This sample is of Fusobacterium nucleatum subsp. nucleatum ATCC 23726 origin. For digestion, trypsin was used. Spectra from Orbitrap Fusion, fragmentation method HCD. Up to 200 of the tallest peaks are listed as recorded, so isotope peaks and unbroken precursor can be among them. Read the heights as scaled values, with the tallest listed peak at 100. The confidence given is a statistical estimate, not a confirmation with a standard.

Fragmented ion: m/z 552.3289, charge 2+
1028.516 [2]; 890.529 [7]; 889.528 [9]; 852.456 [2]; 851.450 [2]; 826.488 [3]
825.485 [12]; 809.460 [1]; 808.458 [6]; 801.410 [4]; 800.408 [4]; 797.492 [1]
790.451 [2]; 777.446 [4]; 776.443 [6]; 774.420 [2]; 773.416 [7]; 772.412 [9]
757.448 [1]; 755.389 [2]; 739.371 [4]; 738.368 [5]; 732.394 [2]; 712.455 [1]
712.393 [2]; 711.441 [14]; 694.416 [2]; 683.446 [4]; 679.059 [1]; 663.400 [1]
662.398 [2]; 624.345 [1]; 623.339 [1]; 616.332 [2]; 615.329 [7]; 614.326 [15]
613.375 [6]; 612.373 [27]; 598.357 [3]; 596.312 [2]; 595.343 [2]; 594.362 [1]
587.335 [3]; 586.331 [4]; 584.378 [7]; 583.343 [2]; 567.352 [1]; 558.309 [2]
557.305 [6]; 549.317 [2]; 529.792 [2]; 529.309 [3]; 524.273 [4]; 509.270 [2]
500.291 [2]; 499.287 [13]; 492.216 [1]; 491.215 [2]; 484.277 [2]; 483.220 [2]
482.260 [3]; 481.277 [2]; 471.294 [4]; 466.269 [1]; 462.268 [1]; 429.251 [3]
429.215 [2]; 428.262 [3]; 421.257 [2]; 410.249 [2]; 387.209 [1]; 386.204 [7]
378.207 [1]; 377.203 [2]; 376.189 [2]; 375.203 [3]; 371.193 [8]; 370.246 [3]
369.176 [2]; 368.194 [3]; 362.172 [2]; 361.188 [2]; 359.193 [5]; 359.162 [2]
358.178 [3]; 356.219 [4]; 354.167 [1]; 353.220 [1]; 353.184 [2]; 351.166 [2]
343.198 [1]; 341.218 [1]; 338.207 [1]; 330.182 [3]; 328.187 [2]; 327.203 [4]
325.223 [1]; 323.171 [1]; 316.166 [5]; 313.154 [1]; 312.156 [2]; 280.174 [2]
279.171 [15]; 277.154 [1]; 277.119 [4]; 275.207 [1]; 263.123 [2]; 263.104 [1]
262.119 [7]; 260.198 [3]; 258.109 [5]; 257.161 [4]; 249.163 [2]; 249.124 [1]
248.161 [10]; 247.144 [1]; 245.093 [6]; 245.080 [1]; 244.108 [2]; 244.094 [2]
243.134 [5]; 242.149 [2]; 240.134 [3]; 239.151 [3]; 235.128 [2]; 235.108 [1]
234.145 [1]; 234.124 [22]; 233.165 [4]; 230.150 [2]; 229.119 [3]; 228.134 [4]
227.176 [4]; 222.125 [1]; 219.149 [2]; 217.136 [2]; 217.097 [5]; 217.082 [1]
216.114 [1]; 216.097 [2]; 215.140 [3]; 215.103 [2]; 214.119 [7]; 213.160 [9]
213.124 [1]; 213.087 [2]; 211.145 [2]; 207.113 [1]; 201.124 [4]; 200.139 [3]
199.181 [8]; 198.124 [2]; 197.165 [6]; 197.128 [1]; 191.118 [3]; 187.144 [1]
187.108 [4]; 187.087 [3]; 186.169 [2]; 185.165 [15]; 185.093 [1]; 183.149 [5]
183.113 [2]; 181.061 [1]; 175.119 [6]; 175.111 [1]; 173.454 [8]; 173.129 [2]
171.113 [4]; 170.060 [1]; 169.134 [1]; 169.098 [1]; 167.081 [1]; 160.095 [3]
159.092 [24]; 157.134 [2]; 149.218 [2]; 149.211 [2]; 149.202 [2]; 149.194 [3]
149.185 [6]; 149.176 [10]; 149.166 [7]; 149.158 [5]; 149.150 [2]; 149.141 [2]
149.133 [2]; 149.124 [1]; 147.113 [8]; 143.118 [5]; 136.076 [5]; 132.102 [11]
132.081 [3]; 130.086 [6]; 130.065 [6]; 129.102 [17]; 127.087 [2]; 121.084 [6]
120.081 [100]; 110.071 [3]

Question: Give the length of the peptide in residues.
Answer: Residues: 9.

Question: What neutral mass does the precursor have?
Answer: The m/z less the proton mass (1.00728), all multiplied by 2, is 1102.643 Da.

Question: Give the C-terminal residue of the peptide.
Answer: The residue is leucine or isoleucine (L/I).

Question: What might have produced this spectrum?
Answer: KQEILVNFL (almost certain, 99%)

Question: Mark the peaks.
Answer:
132.102  y1+
279.171  y2+
257.161  b2+
386.204  b3+
499.287  b4+
612.373  b5+
711.441  b6+
825.485  b7+
375.203  y3-H2O+
376.189  y3-NH3+
239.151  b2-H2O+
240.134  b2-NH3+
368.194  b3-H2O+
369.176  b3-NH3+
481.277  b4-H2O+
482.260  b4-NH3+
594.362  b5-H2O+
595.343  b5-NH3+
694.416  b6-NH3+
808.458  b7-NH3+
471.294  a4+
584.378  a5+
683.446  a6+
797.492  a7+
327.203  internal LVN
338.207  internal EIL-H2O
353.184  internal QEI-H2O
356.219  internal EIL
361.188  internal VNF
371.193  internal QEI
484.277  internal QEIL
120.081  Imm-F
121.084  Imm-F isotope
280.174  y2+ isotope
387.209  b3+ isotope
500.291  b4+ isotope
613.375  b5+ isotope
809.460  b7-NH3+ isotope
826.488  b7+ isotope

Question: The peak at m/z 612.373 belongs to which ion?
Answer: The peak at m/z 612.373 is assigned to b5+, which represents the first 5 residues (KQEIL), charge 1+.

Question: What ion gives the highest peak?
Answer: m/z 120.081 is labelled Imm-F, which refers to the immonium ion of phenylalanine.

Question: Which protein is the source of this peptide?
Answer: CRISPR-associated protein Cas5 (cas5, D5RD28), residues 358 to 366.

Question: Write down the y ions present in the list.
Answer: y1 and y2.